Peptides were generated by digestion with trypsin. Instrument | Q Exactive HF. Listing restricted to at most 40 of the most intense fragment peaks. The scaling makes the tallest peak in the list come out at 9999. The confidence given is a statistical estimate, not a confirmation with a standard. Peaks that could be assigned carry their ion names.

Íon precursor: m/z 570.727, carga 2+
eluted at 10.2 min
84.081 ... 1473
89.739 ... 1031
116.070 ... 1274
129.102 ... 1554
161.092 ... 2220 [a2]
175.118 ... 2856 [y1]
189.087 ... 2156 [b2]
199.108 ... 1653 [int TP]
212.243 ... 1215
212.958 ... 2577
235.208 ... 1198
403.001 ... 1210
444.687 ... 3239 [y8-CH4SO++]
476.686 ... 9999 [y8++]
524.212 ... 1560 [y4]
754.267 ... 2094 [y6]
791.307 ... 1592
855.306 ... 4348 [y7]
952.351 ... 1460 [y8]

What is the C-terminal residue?
The residue is arginine (R).

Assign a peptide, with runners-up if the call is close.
{"STPTDDSM[Oxidation]DR": "secure"}

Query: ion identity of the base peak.
m/z 476.686 is labelled y8++, which refers to the last 8 residues (PTDDSMDR), charge 2+.